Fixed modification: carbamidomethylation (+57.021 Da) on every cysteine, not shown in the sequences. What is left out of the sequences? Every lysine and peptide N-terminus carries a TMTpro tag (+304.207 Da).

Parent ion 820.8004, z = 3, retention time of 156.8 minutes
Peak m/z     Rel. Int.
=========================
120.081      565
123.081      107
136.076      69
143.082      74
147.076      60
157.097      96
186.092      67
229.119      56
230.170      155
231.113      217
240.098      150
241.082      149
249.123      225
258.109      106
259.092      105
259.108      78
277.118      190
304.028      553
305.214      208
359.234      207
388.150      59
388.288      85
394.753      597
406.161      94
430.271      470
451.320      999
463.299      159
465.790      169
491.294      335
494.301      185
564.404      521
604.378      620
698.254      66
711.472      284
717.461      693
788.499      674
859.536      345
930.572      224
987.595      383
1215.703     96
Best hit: WLRVACVFPCVGFLK [very likely]
Modifications: only the fixed ones | Share of listed intensity explained: 36% | Backbone bonds with an ion: 5 of 14 | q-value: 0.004 | Protein match: RCG38770 (rCG_38770, A6KA12) | Protein's organism: Rattus norvegicus | Order taken from the database: R3-G12
Fragment annotation: imm. F = 120.081, internal VG = 157.097, whole tag = 305.214, y1 = 451.320, a1 = 463.299, b1 = 491.294, y2 = 564.404, b2 = 604.378, y3 = 711.472
Likely also present: WLLAAAGVEFEEQFLK (3+), giving b3 = 717.461, b4 = 788.499, b5 = 859.536, b6 = 930.572, b7 = 987.595, b9 = 1215.703

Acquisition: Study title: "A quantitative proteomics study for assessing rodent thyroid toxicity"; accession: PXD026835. The sample was obtained from Rattus norvegicus. Conditions of this sample: strain: Wistar (RjHan:WI), male; material: liver; fraction: 1. Enzyme used for proteolysis: trypsin. Instrument used: Q Exactive HF. Fragmentation used: HCD.